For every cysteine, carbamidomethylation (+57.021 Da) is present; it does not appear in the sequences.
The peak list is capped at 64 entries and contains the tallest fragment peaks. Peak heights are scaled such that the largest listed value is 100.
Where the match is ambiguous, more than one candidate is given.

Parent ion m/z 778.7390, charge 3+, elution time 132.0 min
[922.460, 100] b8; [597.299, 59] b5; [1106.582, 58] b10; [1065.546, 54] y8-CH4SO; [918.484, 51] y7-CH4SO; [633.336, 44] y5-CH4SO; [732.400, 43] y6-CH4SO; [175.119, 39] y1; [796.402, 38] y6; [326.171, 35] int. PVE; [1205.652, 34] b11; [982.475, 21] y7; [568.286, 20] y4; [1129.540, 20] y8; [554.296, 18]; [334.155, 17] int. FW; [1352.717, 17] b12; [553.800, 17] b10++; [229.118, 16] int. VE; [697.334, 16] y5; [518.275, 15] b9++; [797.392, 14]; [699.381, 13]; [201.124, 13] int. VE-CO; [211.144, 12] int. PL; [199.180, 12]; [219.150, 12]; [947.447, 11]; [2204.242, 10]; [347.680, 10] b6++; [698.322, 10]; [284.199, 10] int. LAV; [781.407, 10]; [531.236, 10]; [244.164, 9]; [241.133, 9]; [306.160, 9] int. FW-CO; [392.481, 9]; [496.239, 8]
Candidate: DRPVEPLDLAVFWVEFVM[Oxidation]R
Probability correct: 0.99
Calculated monoisotopic mass: 2333.1878 Da; Precursor error: +3.1 ppm; Matched intensity: 83%; Cleavages seen: 11 of 18; Precursor neutral mass: 2333.195 Da; Stretches of unproven order: D1-E5, L7-D8, F16-M18

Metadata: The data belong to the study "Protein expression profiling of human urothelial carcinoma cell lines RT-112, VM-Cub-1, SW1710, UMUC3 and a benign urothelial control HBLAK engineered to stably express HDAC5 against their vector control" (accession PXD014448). Species sampled: Homo sapiens. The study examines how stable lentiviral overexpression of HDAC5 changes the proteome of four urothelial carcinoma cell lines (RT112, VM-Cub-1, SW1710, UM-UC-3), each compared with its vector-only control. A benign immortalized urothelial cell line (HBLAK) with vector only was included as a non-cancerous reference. Sample conditions: strain: SW1710; material: cultured cells; genotype: HDAC5 overexpression (lentiviral); health: urothelial carcinoma; medium: DMEM GlutaMAX with 10% fetal calf serum. Protein cleavage by trypsin. Which instrument and fragmentation? Q Exactive and HCD.